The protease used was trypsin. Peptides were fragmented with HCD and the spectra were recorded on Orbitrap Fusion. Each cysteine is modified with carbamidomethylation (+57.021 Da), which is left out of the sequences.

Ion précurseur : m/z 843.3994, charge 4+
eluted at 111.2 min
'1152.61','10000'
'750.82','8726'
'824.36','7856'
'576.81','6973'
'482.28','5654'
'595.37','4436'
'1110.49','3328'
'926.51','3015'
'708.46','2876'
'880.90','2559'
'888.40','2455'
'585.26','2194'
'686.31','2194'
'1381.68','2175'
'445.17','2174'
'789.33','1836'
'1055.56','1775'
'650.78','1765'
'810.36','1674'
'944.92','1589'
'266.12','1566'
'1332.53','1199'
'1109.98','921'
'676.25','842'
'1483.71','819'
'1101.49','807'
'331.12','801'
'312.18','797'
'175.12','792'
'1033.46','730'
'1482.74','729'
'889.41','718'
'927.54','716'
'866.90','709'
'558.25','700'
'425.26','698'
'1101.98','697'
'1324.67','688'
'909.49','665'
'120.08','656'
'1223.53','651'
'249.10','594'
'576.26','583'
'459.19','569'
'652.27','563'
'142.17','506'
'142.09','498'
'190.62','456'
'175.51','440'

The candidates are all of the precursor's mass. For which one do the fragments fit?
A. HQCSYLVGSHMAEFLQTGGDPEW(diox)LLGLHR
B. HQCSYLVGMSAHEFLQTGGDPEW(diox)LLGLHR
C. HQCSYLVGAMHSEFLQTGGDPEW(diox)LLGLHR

A fits best. b and y ions with a match: 25 for A, 23 for B and 23 for C.

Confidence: very likely
Peaks accounted for:
120.08,immonium F
175.12,y1+
249.10,b2-NH3+
266.12,b2+
312.18,y2+
331.12,internal-TGGD
425.26,y3+
445.17,internal-PEW(diox)
482.28,y4+
558.25,internal-PEW(diox)L
576.26,b10-H2O++
576.81,y9++
585.26,b10++
595.37,y5+
650.78,b11++
676.25,b5+
686.31,b12++
708.46,y6+
750.82,b13++
789.33,b6+
824.36,b14++
880.90,b15++
888.40,b7+
909.49,y7-NH3+
926.51,y7+
944.92,b16++
1055.56,y8+
1101.49,b20-NH3++
1109.98,b20++
1152.61,y9+
1324.67,y11+
1381.68,y12+
1482.74,y13+